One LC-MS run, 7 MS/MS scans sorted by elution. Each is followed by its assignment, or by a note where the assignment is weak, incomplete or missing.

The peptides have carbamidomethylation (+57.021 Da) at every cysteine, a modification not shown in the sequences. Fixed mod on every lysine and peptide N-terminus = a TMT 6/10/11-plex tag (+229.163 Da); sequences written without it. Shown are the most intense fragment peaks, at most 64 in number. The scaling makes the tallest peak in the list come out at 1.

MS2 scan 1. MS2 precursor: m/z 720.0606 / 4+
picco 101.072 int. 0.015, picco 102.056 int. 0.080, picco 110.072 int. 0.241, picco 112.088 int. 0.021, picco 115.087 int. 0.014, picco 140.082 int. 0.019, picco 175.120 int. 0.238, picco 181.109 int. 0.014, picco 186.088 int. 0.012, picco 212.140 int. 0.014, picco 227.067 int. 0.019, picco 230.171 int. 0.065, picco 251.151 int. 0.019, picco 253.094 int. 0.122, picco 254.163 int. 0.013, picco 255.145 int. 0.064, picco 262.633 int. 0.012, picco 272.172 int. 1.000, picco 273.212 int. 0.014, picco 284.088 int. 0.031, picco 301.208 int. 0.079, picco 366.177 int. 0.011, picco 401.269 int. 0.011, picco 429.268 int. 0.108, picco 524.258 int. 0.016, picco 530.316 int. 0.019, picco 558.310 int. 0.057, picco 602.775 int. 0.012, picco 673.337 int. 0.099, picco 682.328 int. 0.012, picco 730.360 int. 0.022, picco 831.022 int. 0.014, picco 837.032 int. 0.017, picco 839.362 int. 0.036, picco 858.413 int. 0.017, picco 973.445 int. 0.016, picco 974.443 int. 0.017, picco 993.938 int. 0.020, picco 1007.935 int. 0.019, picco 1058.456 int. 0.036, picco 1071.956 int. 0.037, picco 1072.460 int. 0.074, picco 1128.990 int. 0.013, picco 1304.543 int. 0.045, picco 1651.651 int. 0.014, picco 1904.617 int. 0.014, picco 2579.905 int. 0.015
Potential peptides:
- AQEDGQDSEDGPRGGSS(+79.97)EELHDPR: tentative, 50%
- AQEDGQDSEDGPRGGS(+79.97)SEELHDPR: tentative, 45%
Too few site-determining ions to place the modification firmly.
Source protein: Isoform 2 of Hepatoma-derived growth factor-related protein 2 (Hdgfl2, Q3UMU9-2)
Species: Mus musculus
Precursor neutral mass: 2876.213 Da
Annotation, assuming the first:
272.172  y2+
110.072  imm H
175.120  y1+
253.094  int. HD
429.268  b2+
673.337  b4+
102.056  imm E
301.208  b1+
1072.460  b19-H3PO4++ isotope
230.171  tag ion
255.145  y2-NH3+
558.310  b3+
1304.543  b10+
1071.956  b19-H3PO4++
730.360  b5+
112.088  imm R-NH3
530.316  a3+
251.151  int. LH
974.443  b7+ isotope
858.413  b6+
524.258  y4+
973.445  b7+
101.072  imm Q
273.212  a1+
254.163  y2-H2O+
262.633  y4++
186.088  int. GQ
401.269  a2+
366.177  int. LHD

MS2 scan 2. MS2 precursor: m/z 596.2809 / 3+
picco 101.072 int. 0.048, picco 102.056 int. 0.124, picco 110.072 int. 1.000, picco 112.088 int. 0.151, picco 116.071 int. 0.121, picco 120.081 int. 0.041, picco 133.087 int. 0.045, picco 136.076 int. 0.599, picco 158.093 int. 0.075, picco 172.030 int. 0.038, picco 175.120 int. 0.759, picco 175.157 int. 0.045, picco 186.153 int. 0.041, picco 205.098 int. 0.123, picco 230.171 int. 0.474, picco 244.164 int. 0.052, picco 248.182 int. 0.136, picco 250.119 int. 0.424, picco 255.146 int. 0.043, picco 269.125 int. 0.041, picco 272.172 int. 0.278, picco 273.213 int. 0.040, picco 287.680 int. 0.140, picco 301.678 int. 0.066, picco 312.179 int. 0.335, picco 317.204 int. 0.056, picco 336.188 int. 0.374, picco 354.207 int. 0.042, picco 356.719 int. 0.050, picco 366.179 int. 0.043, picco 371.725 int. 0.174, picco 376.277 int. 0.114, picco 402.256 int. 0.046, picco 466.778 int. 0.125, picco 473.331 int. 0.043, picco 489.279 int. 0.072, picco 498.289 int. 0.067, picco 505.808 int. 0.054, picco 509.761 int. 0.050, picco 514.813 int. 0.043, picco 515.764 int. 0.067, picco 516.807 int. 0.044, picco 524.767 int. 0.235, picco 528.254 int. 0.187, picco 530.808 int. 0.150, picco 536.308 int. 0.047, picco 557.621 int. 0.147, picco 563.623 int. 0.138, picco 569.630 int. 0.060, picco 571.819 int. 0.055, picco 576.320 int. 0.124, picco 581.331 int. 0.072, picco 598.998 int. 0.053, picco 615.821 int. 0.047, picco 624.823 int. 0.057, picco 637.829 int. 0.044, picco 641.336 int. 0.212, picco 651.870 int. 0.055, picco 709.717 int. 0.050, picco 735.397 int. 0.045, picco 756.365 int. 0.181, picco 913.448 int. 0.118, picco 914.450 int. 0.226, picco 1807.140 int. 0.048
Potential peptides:
- RESS(+79.97)VYDISEHR: confident, 98%
Source protein: Glutamate receptor ionotropic, NMDA 2B (Grin2b, Q01097)
Species: Mus musculus
Precursor neutral mass: 1785.821 Da
Annotation:
110.072  imm H
175.120  y1+
136.076  imm Y
230.171  tag ion
336.188  b4-H3PO4++
312.179  y2+
524.767  b7-H3PO4++
641.336  y5+
528.254  y4+
756.365  y6+
112.088  imm R-NH3
563.623  prec-H3PO4+++
102.056  imm E
158.093  y1-NH3+
498.289  b2-NH3+
301.678  b3++
624.823  b9-H3PO4++

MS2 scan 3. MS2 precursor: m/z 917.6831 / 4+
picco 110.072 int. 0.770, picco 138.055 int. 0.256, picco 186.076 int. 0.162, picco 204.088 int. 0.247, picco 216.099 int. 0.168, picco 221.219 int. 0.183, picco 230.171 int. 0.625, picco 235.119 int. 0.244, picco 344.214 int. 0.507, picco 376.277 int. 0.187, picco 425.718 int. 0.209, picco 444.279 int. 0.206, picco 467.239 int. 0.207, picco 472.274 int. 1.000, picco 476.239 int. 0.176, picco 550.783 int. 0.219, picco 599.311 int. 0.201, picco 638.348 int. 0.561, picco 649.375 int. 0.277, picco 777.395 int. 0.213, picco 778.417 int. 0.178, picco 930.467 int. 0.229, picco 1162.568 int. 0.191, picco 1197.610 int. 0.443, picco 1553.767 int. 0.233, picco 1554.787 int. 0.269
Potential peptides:
- NQPS(+79.97)PDTAASQTQSSPAHPSATPHGQESGEK: fairly confident, 85%
Source protein: Major facilitator superfamily domain-containing protein 6 (Mfsd6, D3Z183)
Species: Mus musculus
Precursor neutral mass: 3666.703 Da
Annotation:
472.274  b2+
110.072  imm H
230.171  tag ion
638.348  b4-H3PO4+
344.214  b1+
1197.610  y9+
649.375  y4+
235.119  int. HP
550.783  y8++
777.395  y13++
444.279  a2+
599.311  y9++
376.277  y1+
778.417  y5+
216.099  int. SQ

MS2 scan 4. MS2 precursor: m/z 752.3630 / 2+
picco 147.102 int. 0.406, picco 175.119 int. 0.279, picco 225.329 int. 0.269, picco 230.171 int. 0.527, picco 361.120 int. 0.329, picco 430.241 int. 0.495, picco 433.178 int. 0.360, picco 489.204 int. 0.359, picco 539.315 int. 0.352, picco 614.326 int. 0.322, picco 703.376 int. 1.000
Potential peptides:
- HTAPSS(+79.97)PSPGTR: leaning, 65%
- HTAPSSPS(+79.97)PGTR: doubtful, 10%
- HTAPS(+79.97)SPSPGTR: doubtful, 10%
Too few site-determining ions to place the modification firmly.
Source protein: Transforming growth factor-beta receptor-associated protein 1 (Tgfbrap1, Q3UR70)
Species: Mus musculus
Precursor neutral mass: 1502.711 Da
Annotation, assuming the first:
703.376  prec-H3PO4++
230.171  tag ion
430.241  y4+
539.315  b3+
614.326  y6+
175.119  y1+

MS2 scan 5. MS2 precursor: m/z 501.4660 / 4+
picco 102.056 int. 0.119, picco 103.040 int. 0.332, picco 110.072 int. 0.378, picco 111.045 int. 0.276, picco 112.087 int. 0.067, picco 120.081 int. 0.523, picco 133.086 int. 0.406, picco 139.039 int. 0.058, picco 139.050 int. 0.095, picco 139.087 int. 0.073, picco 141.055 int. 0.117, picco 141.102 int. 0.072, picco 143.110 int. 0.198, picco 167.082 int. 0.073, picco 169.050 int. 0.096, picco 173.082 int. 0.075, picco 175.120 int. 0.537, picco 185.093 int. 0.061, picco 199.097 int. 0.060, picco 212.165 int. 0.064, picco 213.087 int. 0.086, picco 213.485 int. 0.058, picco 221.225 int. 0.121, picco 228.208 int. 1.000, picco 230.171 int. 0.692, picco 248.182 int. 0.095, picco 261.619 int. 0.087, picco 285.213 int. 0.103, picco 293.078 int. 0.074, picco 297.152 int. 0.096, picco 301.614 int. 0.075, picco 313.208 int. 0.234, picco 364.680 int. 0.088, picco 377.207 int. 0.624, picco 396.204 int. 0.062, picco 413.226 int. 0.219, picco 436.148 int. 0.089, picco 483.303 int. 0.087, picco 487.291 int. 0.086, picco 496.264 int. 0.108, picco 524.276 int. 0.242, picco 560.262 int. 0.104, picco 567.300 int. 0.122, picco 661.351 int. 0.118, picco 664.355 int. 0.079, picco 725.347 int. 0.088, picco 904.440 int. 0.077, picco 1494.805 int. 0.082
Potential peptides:
- M(+15.99)FSNPDNGS(+79.97)PAM(+15.99)THR: fairly confident, 85%
- M(+15.99)FS(+79.97)NPDNGSPAM(+15.99)THR: doubtful, 10%
Too few site-determining ions to place the modification firmly.
Source protein: Electrogenic sodium bicarbonate cotransporter 1 (Slc4a4, O88343)
Species: Mus musculus
Precursor neutral mass: 2001.835 Da
Annotation, assuming the first:
230.171  tag ion
377.207  b1+
175.120  y1+
120.081  imm F
110.072  imm H
524.276  b2+
413.226  y3+
567.300  y5-CH4SO+
661.351  b4-CH4SO+
496.264  y4-CH4SO+
560.262  y4+
364.680  y6++
725.347  b4+
664.355  y6-CH4SO+
112.087  imm R-NH3
396.204  y3-NH3+

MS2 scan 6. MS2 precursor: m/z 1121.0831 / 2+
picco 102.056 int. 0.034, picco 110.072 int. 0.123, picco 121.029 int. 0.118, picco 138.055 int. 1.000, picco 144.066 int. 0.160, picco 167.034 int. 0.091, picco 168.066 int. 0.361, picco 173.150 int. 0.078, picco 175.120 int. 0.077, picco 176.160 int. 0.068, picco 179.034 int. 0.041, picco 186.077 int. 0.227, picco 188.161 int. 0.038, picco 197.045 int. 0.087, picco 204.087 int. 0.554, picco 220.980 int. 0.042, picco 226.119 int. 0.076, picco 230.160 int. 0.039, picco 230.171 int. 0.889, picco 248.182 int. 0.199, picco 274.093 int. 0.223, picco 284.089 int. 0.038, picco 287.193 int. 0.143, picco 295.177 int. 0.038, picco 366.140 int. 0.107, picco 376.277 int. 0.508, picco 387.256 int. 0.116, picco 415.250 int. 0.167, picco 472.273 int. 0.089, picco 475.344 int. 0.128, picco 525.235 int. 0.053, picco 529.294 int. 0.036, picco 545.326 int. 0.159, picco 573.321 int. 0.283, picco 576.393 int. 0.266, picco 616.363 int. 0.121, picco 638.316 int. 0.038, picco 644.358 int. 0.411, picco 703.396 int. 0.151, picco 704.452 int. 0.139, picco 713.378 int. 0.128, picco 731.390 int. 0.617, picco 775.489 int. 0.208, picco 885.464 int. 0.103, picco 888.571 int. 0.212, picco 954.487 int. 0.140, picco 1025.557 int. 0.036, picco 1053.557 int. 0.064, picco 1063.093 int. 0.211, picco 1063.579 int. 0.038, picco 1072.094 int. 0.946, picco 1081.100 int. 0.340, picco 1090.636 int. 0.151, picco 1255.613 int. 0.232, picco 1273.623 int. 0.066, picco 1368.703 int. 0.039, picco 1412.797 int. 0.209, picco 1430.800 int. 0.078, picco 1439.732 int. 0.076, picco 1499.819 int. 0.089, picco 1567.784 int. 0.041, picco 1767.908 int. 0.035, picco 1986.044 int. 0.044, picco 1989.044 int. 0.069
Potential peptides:
- GQGTASPGS(+79.97)VSDLAQTVK: confident, 98%
Source protein: Adenylate cyclase type 9 (Adcy9, P51830)
Species: Mus musculus
Precursor neutral mass: 2240.152 Da
Annotation:
1072.094  prec-H3PO4++
230.171  tag ion
731.390  b6+
376.277  y1+
644.358  b5+
573.321  b4+
576.393  y3+
1255.613  b12-H3PO4+
888.571  y6+
1412.797  y12-H3PO4+
775.489  y5+
415.250  b2+
545.326  a4+
703.396  a6+
1090.636  y8+
287.193  b1+
954.487  b9-H3PO4+
704.452  y4+
475.344  y2+
713.378  b6-H2O+
616.363  a5+
387.256  a2+
885.464  b8+
1499.819  y13-H3PO4+
472.273  b3+
1439.732  b14-H3PO4+
1053.557  b10-H3PO4+
1567.784  b15-H3PO4+
1368.703  b13-H3PO4+
1767.908  b17-H3PO4+

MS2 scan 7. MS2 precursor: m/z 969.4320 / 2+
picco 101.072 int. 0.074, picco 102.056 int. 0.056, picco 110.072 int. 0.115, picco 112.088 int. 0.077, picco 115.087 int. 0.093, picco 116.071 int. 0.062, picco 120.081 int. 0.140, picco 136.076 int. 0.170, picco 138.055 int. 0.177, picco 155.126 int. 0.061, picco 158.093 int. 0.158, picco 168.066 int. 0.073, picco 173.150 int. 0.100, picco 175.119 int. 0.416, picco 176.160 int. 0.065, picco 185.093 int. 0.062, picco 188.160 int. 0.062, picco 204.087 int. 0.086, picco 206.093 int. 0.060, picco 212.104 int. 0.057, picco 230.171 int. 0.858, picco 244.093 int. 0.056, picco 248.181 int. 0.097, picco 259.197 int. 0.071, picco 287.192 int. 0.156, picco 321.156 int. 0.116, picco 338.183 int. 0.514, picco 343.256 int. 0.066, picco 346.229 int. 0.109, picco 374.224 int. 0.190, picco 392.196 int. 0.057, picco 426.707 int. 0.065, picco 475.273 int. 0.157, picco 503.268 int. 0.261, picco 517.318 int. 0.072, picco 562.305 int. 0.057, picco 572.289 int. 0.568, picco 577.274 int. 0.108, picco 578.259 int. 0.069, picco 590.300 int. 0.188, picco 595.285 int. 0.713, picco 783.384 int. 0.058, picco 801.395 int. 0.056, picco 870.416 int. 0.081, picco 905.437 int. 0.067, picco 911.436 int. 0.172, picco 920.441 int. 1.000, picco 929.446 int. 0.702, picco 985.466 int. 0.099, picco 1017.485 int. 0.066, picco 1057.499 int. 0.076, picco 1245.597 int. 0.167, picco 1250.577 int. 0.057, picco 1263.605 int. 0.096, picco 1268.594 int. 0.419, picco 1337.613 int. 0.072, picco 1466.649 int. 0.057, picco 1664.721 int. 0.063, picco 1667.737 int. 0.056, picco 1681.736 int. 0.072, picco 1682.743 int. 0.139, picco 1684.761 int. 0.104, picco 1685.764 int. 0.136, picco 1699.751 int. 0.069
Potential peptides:
- GSES(+79.97)PNSFLDQEYR: confident, 98%
Source protein: Connector enhancer of kinase suppressor of ras 2 (Cnksr2, Q80YA9)
Species: Mus musculus
Precursor neutral mass: 1936.849 Da
Annotation:
920.441  prec-H3PO4++
230.171  tag ion
595.285  y4+
572.289  b4-H3PO4+
338.183  y2+
1268.594  y10+
175.119  y1+
503.268  b3+
374.224  b2+
136.076  imm Y
1245.597  b10-H3PO4+
158.093  y1-NH3+
475.273  a3+
287.192  b1+
120.081  imm F
321.156  y2-NH3+
346.229  a2+
577.274  y4-H2O+
870.416  b7-H3PO4+
112.088  imm R-NH3
1057.499  y8+
101.072  imm Q
1337.613  y11-H3PO4+
259.197  a1+
578.259  y4-NH3+
1017.485  b8-H3PO4+
783.384  b6-H3PO4+
212.104  int. PN
1250.577  y10-H2O+
1466.649  y12-H3PO4+
244.093  int. DQ
102.056  imm E

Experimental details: The biological source of the sample is Mus musculus. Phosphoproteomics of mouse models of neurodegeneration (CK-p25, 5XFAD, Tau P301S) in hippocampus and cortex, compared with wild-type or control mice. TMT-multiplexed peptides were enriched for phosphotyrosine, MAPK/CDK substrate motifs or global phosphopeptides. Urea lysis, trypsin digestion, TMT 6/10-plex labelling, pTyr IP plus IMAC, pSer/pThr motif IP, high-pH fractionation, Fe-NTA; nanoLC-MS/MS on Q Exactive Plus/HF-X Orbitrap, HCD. The sample: method: TMT labelled, phosphopeptide enrichment, LC-MS/MS. The protein sample was treated with trypsin for digestion. Ion dissociation was performed by HCD.